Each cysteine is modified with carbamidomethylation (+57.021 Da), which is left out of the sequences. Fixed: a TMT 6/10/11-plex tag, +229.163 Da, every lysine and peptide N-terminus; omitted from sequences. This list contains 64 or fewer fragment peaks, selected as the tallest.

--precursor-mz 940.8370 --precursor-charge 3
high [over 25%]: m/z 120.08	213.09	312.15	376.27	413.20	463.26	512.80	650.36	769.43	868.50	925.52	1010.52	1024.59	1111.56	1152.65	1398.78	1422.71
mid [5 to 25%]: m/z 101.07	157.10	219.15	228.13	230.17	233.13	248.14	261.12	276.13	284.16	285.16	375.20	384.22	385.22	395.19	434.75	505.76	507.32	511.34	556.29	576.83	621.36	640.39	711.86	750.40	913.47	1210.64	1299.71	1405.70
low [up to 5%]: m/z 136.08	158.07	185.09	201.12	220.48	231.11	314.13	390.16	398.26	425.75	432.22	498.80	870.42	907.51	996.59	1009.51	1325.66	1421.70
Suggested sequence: PALEEVGVQFVPDVTPYENMK [firm]
Mods: only the fixed ones
Elemental formula: C123[13C]8H204N26[15N]2O38S
Mass error: +2.5 ppm
Bond coverage: 19 of 20
Peak assignments: 101.07 -> Imm-Q, 120.08 -> Imm-F, 136.08 -> Imm-Y, 157.10 -> int VG, 185.09 -> int PD-CO, 201.12 -> int VT, 213.09 -> int PD, 228.13 -> int VQ, 230.17 -> intact tag, 233.13 -> int PY-CO, 248.14 -> int QF-CO, 261.12 -> int PY, 276.13 -> int QF, 285.16 -> int GVQ, 312.15 -> int VPD, 375.20 -> int VQF, 376.27 -> y1, 384.22 -> int VGVQ, 390.16 -> int PYE, 398.26 -> b2, 413.20 -> int PDVT, 432.22 -> int GVQF, 505.76 -> y6^2+, 507.32 -> y2, 511.34 -> b3, 556.29 -> y7^2+, 621.36 -> y3, 640.39 -> b4, 711.86 -> y10^2+, 750.40 -> y4, 769.43 -> b5, 868.50 -> b6, 907.51 -> b7-H2O, 913.47 -> y5, 925.52 -> b7, 996.59 -> a8, 1010.52 -> y6, 1024.59 -> b8, 1111.56 -> y7, 1152.65 -> b9, 1210.64 -> y8, 1299.71 -> b10, 1325.66 -> y9, 1398.78 -> b11, 1405.70 -> y10-NH3, 1422.71 -> y10

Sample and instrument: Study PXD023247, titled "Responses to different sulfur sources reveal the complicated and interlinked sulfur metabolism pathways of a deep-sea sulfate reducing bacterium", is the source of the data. Organism(s): Oceanidesulfovibrio marinus. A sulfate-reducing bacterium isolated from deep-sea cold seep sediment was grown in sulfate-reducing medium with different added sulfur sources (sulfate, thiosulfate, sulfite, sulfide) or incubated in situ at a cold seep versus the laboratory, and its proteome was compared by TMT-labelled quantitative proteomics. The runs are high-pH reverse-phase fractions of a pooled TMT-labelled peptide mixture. The sample: run type: fraction series; strain: CS1; material: cells. The proteins were cleaved with trypsin. Precursors were fragmented using HCD; instrument: Q Exactive Plus.